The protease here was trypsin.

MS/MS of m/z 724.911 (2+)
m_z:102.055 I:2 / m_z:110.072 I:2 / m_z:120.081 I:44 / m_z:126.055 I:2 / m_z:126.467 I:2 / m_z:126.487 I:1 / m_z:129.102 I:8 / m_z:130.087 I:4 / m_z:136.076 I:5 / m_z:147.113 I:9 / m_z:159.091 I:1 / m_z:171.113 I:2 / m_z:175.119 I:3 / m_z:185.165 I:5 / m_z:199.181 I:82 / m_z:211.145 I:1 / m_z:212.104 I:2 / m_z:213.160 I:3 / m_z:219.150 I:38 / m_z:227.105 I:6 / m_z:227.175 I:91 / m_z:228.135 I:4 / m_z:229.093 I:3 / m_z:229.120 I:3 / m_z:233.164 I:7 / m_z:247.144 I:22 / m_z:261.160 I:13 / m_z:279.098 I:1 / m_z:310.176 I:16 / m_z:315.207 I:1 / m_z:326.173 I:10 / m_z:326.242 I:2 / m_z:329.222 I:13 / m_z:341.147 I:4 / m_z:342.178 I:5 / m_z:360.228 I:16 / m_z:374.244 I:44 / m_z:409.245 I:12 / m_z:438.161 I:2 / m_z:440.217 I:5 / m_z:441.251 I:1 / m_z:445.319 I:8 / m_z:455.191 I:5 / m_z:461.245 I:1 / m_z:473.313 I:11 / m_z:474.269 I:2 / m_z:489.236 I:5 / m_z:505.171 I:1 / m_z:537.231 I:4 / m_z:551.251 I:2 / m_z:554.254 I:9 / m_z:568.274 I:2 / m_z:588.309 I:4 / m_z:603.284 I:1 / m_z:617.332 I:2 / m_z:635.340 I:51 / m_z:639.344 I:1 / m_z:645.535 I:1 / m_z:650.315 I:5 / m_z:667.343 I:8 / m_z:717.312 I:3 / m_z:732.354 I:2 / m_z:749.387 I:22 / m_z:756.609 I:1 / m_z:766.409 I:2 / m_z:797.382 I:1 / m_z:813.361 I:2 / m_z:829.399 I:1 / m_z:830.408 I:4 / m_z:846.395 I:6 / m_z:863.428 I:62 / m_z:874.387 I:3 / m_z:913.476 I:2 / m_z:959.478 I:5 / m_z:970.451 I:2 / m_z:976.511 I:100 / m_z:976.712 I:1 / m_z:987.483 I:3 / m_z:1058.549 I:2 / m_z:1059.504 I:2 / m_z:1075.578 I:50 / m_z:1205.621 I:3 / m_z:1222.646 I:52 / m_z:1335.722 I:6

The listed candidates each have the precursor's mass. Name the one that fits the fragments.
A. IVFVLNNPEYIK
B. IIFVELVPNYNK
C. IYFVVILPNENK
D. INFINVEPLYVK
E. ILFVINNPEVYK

Candidate E. b and y ions matched to peaks: 4 for A, 9 for B, 3 for C, 4 for D and 13 for E.

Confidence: 99%
Matched peaks: {"102.055": "immonium E", "120.081": "immonium F", "129.102": "y1-H2O", "130.087": "y1-NH3", "136.076": "immonium Y", "147.113": "y1", "185.165": "internal-VI-CO", "199.181": "a2", "212.104": "internal-NP", "213.160": "internal-VI", "219.150": "internal-FV-CO", "227.175": "b2", "228.135": "internal-IN", "229.093": "internal-NN", "229.120": "internal-EV", "233.164": "internal-LF-CO", "247.144": "internal-FV", "261.160": "internal-LF", "310.176": "y2", "326.173": "internal-PEV", "341.147": "internal-NPE", "342.178": "internal-INN", "360.228": "internal-LFV", "374.244": "b3", "409.245": "y3", "440.217": "internal-NPEV", "445.319": "a4", "455.191": "internal-NNPE", "473.313": "b4", "474.269": "internal-FVIN", "489.236": "internal-PEVY", "617.332": "y5-H2O", "635.340": "y5", "732.354": "y6-NH3", "749.387": "y6", "846.395": "y7-NH3", "863.428": "y7", "959.478": "y8-NH3", "976.511": "y8", "1058.549": "y9-NH3", "1075.578": "y9", "1205.621": "y10-NH3", "1222.646": "y10", "1335.722": "y11"}